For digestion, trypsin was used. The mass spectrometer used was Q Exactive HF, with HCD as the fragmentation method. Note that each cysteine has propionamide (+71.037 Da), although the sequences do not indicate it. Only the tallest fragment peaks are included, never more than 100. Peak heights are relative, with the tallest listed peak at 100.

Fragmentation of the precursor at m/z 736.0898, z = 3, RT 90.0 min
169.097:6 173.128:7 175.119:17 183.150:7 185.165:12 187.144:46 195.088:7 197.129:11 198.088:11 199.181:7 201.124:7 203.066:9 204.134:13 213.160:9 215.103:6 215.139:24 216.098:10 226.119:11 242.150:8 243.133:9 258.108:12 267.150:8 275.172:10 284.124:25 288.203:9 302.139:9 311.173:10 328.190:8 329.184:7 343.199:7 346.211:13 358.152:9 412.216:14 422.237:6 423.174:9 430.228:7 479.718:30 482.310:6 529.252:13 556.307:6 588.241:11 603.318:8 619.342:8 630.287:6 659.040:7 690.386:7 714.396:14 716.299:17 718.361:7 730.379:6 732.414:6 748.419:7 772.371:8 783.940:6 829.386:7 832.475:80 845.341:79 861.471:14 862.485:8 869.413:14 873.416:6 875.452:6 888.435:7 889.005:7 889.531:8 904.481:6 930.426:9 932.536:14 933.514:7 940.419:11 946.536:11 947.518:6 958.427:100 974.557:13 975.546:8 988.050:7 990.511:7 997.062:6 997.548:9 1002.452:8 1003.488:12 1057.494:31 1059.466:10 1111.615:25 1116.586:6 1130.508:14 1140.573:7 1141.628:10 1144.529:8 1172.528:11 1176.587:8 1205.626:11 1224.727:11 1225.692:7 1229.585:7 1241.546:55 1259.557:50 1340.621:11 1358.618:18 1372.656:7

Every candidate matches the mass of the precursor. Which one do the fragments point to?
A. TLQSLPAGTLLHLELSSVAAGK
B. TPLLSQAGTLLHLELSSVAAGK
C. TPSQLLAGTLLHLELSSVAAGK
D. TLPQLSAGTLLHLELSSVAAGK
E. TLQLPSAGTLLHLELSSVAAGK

A - TLQSLPAGTLLHLELSSVAAGK. b and y ion matches: 17 for A, 11 for B, 11 for C, 12 for D and 14 for E.

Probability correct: 0.99
Peaks accounted for:
- 204.134: y2
- 275.172: y3
- 346.211: y4
- 619.342: y7
- 732.414: y8
- 861.471: y9
- 974.557: y10
- 1111.615: y11
- 556.307: y11^2
- 748.419: y15^2
- 783.940: y16^2
- 832.475: y17^2
- 889.005: y18^2
- 932.536: y19^2
- 215.139: b2
- 343.199: b3
- 430.228: b4
- 329.184: y4-NH3
- 422.237: y9-H2O^2
- 988.050: y20-NH3^2
- 197.129: b2-H2O
- 412.216: b4-H2O
- 187.144: a2
- 226.119: int PAG
- 242.150: int VAA